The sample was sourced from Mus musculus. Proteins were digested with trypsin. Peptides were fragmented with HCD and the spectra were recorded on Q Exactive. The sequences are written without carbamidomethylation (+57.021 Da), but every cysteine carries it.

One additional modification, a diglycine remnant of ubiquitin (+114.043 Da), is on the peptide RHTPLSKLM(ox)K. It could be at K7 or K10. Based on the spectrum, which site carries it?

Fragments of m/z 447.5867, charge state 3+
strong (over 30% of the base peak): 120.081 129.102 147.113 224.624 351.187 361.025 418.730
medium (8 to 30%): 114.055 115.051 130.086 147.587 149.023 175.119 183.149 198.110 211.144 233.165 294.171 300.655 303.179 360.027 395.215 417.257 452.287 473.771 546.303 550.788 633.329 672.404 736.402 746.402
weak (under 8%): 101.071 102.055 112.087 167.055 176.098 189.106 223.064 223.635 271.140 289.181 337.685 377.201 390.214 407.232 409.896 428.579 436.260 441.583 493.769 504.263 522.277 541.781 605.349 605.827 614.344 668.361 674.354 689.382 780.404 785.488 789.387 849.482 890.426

The site that agrees with y1 at 147.113 and y3 at 407.232 is K7 and not K10. The peptide is RHTPLSK(gg)LM(ox)K; the site is K7.

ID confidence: 99%
Ion assignments: 112.087 is immonium R-NH3, 129.102 is y1-H2O, 130.086 is y1-NH3, 147.113 is y1, 147.587 is b2++, 189.106 is b3-H2O++, 198.110 is b3++, 294.171 is b2, 303.179 is b5++, 337.685 is b6-H2O++, 377.201 is b3-H2O, 395.215 is b3, 407.232 is y3, 441.583 is precursor-H2O+++, 473.771 is y7++, 605.349 is b5, 672.404 is y5-CH4SO, 736.402 is y5, 785.488 is y6-CH4SO, 849.482 is y6